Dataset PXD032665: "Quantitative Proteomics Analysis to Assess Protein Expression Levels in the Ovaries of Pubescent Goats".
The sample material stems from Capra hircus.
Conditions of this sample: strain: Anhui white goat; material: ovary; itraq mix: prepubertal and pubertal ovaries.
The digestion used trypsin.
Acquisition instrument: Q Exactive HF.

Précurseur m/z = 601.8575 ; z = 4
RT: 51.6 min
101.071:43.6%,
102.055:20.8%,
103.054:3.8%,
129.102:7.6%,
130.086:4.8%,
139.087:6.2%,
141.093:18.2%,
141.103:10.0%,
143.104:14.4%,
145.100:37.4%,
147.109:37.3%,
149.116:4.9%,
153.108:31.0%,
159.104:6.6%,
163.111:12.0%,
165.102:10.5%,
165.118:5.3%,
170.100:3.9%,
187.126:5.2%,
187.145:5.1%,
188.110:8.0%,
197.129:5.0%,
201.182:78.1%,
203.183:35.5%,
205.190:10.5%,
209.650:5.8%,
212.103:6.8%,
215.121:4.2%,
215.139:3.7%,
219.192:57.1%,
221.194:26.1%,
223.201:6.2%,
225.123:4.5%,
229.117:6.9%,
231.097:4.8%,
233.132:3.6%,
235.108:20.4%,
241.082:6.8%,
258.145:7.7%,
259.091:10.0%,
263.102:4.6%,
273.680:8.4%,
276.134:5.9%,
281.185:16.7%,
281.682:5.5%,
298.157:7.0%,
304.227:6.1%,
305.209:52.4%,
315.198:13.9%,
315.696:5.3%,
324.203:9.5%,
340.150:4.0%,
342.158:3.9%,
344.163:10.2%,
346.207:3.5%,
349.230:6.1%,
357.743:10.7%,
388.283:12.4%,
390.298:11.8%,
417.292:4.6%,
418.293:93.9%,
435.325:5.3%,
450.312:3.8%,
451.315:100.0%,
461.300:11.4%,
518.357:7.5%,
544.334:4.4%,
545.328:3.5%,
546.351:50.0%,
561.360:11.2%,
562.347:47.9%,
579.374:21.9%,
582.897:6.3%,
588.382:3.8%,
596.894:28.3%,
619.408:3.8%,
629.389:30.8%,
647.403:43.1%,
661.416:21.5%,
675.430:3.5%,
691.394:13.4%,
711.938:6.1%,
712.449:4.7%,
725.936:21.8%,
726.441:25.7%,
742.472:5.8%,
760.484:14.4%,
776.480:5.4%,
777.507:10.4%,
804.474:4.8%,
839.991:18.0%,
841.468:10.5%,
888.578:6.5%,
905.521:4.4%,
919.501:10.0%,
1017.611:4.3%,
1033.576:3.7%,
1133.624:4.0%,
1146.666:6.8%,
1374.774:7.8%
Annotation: 451.315 y1, 579.374 y2, 726.441 y3, 841.468 y4, 418.293 b1, 546.351 b2, 647.403 b3, 760.484 b4, 596.894 b5 2+, 661.416 b6 2+, 725.936 b7 2+, 839.991 b9 2+, 561.360 y2-H2O, 562.347 y2-NH3, 629.389 b3-H2O, 742.472 b4-H2O, 588.382 b5-NH3 2+, 390.298 a1, 518.357 a2, 619.408 a3, 675.430 int(LK[iTRAQ8plex]E), 691.394 int(K[iTRAQ8plex]EE), 776.480 int(TLK[iTRAQ8plex]E), 804.474 int(LK[iTRAQ8plex]EE), 101.071 immonium Q, 102.055 immonium E, 305.209 tag ion
Shortlist:
1) [iTRAQ8plex]-LQTLK[iTRAQ8plex]EELDFQK[iTRAQ8plex]	almost certain
PTMs: an iTRAQ 8-plex tag on the N-terminus, an iTRAQ 8-plex tag on K5 and an iTRAQ 8-plex tag on K12; Molecular formula: C88[13C]21H182N25[15N]3O31; Monoisotopic mass: 2403.4141 Da; Bond coverage: 11 of 11; Order not shown by the fragments: none